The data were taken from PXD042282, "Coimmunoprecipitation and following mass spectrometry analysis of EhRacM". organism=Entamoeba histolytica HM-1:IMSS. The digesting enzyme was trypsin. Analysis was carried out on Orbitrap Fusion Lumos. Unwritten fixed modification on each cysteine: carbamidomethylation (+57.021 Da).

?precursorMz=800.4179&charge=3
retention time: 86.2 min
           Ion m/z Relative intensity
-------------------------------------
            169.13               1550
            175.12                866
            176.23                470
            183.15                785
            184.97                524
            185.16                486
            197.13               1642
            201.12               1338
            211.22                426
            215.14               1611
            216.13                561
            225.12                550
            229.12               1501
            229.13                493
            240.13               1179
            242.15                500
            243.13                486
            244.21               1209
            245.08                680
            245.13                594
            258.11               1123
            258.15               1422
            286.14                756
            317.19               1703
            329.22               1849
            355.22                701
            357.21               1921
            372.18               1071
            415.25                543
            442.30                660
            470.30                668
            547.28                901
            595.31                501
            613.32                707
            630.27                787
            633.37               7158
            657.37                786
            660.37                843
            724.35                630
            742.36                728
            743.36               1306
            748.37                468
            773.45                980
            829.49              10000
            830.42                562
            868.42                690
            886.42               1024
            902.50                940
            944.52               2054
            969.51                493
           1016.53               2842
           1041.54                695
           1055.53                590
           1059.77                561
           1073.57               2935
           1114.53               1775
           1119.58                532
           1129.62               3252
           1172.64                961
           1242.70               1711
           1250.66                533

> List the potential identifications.
EIEIQESGLDIVEDPVPFITR
Confidence: very high, 99%

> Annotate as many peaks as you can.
{"175.12": "y1", "633.37": "y5", "317.19": "y5^2", "829.49": "y7", "415.25": "y7^2", "944.52": "y8", "1073.57": "y9", "1172.64": "y10", "243.13": "b2", "372.18": "b3", "613.32": "b5", "742.36": "b6", "886.42": "b8", "1114.53": "b10", "225.12": "b2-H2O", "595.31": "b5-H2O", "724.35": "b6-H2O", "868.42": "b8-H2O", "215.14": "a2", "169.13": "internal PV-CO", "197.13": "internal PV", "229.12": "internal LD", "242.15": "internal IQ", "245.08": "internal ED", "258.11": "internal QE", "286.14": "internal GLD"}
Further peaks fit a co-eluting peptide: LSGVIINEILAATER/2 at m/z 799.96, with b2 201.12, b3 258.15, b4 357.21, b5 470.30, y5 547.28, y6 660.37, y7 773.45, y8 902.50, y10 1129.62, y11 1242.70